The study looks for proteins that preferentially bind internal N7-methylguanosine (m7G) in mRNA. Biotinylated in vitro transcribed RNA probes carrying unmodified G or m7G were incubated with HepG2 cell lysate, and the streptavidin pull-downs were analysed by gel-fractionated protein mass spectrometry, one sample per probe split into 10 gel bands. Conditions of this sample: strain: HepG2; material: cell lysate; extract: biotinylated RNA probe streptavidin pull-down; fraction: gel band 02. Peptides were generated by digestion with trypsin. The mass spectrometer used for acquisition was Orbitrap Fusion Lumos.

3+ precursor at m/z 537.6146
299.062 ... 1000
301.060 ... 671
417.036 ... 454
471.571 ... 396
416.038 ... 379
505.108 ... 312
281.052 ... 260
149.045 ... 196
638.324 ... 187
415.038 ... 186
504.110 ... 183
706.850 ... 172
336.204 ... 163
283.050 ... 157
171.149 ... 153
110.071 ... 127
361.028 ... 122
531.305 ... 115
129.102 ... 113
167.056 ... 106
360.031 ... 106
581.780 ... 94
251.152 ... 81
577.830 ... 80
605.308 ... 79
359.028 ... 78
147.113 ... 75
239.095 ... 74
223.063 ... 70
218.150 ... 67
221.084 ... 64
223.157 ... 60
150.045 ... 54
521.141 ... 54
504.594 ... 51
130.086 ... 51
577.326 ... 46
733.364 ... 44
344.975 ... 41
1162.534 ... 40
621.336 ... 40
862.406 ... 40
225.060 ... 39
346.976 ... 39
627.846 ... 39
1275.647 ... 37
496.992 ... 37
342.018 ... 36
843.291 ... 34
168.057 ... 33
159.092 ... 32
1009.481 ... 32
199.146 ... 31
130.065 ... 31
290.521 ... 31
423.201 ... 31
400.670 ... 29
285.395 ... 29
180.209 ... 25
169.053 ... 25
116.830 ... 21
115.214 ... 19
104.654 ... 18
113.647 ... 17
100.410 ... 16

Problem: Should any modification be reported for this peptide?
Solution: No.

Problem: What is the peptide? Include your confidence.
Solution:
- VVHLGDKEQSNWAK - near certain, 99%

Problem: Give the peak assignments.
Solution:
110.071 → imm H
129.102 → y1-H2O
130.086 → y1-NH3
147.113 → y1
159.092 → imm W
171.149 → a2
199.146 → b2
218.150 → y2
336.204 → b3
471.571 → y12+++
504.594 → y13+++
581.780 → y10++
605.308 → y5
621.336 → b6
638.324 → y11++
706.850 → y12++
733.364 → y6
862.406 → y7
1275.647 → y11